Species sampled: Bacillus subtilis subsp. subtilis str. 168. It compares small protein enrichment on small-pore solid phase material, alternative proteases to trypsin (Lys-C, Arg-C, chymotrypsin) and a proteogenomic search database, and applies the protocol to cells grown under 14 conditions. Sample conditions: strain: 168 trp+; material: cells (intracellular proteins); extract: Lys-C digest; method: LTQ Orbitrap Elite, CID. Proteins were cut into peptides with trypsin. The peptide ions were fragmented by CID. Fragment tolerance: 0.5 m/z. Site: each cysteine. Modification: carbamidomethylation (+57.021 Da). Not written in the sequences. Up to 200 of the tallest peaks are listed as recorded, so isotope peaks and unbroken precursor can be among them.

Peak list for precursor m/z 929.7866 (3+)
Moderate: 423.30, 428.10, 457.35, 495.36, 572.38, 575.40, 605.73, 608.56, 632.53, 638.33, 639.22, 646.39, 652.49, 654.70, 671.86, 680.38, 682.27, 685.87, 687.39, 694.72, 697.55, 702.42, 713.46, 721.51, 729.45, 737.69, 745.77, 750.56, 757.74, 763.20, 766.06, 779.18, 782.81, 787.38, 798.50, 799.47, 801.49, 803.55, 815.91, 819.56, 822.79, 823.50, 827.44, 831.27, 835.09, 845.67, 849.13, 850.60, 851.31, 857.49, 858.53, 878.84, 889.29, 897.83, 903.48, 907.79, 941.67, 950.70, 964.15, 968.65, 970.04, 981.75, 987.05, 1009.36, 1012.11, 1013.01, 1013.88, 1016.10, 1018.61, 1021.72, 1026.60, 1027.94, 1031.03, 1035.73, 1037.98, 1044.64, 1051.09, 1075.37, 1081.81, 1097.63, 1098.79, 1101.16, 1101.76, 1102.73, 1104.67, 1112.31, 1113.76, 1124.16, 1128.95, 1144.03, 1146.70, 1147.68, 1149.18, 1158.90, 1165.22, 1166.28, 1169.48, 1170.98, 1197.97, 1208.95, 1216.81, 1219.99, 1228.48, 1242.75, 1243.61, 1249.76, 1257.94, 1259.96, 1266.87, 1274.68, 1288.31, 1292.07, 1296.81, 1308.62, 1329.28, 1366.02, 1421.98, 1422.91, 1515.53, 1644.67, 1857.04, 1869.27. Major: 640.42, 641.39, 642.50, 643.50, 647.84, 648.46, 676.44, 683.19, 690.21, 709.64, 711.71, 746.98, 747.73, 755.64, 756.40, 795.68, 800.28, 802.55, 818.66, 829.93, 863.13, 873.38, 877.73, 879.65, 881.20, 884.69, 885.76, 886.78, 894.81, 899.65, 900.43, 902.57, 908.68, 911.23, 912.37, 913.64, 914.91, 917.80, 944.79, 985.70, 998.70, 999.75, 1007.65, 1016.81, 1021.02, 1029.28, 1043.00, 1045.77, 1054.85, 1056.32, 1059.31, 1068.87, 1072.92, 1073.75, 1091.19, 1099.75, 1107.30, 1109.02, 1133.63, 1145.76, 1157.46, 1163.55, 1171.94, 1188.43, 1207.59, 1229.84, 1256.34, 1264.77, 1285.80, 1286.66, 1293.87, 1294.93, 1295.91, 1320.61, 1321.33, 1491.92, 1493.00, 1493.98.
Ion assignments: 575.40 (y5), 676.44 (y6 +T), 747.73 (y7 +A), 818.66 (y8 +A), 1109.02 (y20++), 457.35 (b4), 572.38 (b5 +D), 798.50 (b7 +PE), 913.64 (b8 +D), 1026.60 (b9 +I), 879.65 (b15++), 1857.04 (b16 +V), 985.70 (b17++ +L), 1021.02 (b18++ +A), 1107.30 (b20++ +AT), 819.56 (y8 13C)
Best match: EEVVDPEDIDM(ox)LQDLVLAATN(deam)EALK (prob. 35%)